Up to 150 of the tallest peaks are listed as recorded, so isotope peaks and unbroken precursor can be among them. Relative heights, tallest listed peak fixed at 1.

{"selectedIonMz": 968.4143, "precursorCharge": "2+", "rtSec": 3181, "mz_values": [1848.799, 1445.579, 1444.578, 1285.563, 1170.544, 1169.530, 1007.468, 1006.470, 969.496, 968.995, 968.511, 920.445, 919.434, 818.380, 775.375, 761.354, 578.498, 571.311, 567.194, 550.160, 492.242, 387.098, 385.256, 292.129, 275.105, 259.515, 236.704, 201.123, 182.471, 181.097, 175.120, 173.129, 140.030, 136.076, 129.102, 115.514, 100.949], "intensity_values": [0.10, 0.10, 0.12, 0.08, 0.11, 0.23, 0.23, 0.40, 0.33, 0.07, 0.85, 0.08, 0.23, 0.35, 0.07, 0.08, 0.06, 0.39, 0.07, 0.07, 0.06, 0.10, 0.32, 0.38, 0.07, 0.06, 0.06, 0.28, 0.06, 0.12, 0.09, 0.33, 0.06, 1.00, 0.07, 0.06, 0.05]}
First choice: SLYQC(+57.02)DYSTGSC(+57.02)EPIR (near certain)
Modifications: carbamidomethylation on C5 and carbamidomethylation on C12
Chemical formula: C80H122N22O30S2
Protein match: Integrin alpha-M (ITGAM, P11215)
Organism: Homo sapiens
Neutral mass: 1934.814 Da
Peptide ends: one end was not made by the enzyme
Assignments: y1 (175.120); y3 (385.256); y6 (761.354); y7 (818.380); y8 (919.434); y9 (1006.470); y10 (1169.530); y12 (1444.578); y15 (1848.799); b2 (201.123); b4 (492.242); a2 (173.129); internal-YQ (292.129); Imm-Y (136.076); y8 isotope (920.445); y9 isotope (1007.468); y12 isotope (1445.579)

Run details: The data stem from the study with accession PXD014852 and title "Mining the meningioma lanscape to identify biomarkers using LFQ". Taxon: Homo sapiens. Sample conditions: material: brain tumor tissue; clinical group: meningioma. Enzymatic digestion was performed using trypsin. Instrument used: Q Exactive. Fragmentation used: HCD.